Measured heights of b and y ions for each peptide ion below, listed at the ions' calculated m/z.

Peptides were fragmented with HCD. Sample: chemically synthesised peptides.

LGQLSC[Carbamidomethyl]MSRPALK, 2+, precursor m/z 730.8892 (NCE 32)
1) 1049.523  100 y9
2) 299.171  70 b3
3) 962.491  40 y8
4) 1162.607  40 y10
5) 674.347  33 y12++
6) 428.287  25 y4
7) 671.420  21 y6
8) 147.113  18 y1
9) 645.836  18 y11++
10) 802.460  18 y7
11) 1033.492  18 b9
12) 581.807  12 y10++
13) 260.197  11 y2
14) 171.113  9 b2
15) 412.255  9 b4
16) 525.265  9 y9++
17) 584.388  9 y5
18) 1314.666  9 b12
19) 1201.582  7 b11
20) 601.294  5 b11++
21) 517.250  2 b9++
22) 657.836  2 b12++
23) 1347.687  2 y12

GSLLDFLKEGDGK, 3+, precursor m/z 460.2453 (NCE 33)
1) 561.295  100 y10++
2) 204.134  96 y2
3) 504.753  72 y9++
4) 633.320  72 y6
5) 376.183  56 y4
6) 505.225  55 y5
7) 447.240  46 y8++
8) 746.404  40 y7
9) 1008.500  37 y9
10) 145.061  31 b2
11) 893.473  26 y8
12) 617.838  25 y11++
13) 147.113  11 y1
14) 258.145  6 b3
15) 317.164  5 y6++
16) 319.161  4 y3
17) 1121.584  3 y10
18) 371.229  2 b4

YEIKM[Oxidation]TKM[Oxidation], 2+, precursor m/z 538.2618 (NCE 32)
1) 293.113  100 b2
2) 166.053  80 y1
3) 783.410  50 y6
4) 392.209  37 y6++
5) 670.326  37 y5
6) 542.231  22 y4
7) 456.730  16 y7++
8) 395.196  12 y3
9) 294.148  10 y2
10) 912.453  10 y7
11) 335.667  8 y5++
12) 681.328  8 b5
13) 782.375  8 b6
14) 910.470  8 b7
15) 406.197  6 b3

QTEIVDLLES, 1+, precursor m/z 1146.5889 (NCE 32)
1) 359.156  100 b3
2) 472.240  83 b4
3) 686.336  73 b6
4) 230.114  54 b2
5) 571.309  26 b5
6) 799.420  26 b7

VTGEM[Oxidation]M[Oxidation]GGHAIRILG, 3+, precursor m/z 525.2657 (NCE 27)
1) 687.337  100 y13++
2) 737.861  53 y14++
3) 201.123  25 b2
4) 594.305  15 y11++
5) 658.826  7 y12++
6) 458.309  6 y4
7) 642.430  6 y6
8) 520.787  4 y10++
9) 571.393  4 y5
10) 447.269  2 y9++
11) 779.489  2 y7
12) 893.532  2 y9

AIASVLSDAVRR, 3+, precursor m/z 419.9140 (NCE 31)
1) 537.307  100 y10++
2) 501.788  18 y9++
3) 185.128  10 b2
4) 458.272  8 y8++
5) 408.738  3 y7++
6) 251.166  2 y4++
7) 593.849  2 y11++
8) 352.196  1 y6++

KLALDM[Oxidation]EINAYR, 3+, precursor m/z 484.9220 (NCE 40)
1) 523.262  100 y4
2) 175.119  31 y1
3) 541.334  26 b5
4) 409.219  23 y3
5) 636.346  20 y5
6) 338.182  12 y2
7) 426.307  9 b4
8) 817.412  9 b7
9) 313.223  7 b3
10) 765.389  7 y6
11) 688.370  6 b6
12) 242.186  3 b2
13) 344.689  2 b6++
14) 383.198  2 y6++
15) 271.171  1 b5++

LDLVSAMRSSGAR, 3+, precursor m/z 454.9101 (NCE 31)
1) 567.806  100 y11++
2) 625.320  85 y12++
3) 461.730  70 y9++
4) 511.264  58 y10++
5) 229.118  23 b2
6) 175.119  10 y1
7) 418.214  7 y8++
8) 342.202  6 b3
9) 477.242  6 y5
10) 382.695  2 y7++

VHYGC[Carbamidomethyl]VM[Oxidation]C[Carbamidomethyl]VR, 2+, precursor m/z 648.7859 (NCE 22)
1) 1060.437  100 y8
2) 237.135  73 b2
3) 599.252  40 y9++
4) 897.374  32 y7
5) 400.198  24 b3
6) 175.119  3 y1
7) 1122.453  3 b9
8) 457.219  2 b4
9) 530.722  2 y8++
10) 680.322  2 y5
11) 840.352  2 y6

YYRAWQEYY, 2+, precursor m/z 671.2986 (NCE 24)
1) 997.453  100 b7
2) 1160.516  39 b8
3) 345.145  37 y2
4) 499.230  32 b7++
5) 182.081  30 y1
6) 580.762  30 b8++
7) 868.410  30 b6
8) 740.352  17 b5
9) 483.235  7 b3
10) 1015.463  7 y7
11) 434.709  5 b6++
12) 554.272  5 b4
13) 327.134  3 b2
14) 474.187  3 y3
15) 602.246  3 y4
16) 1178.526  2 y8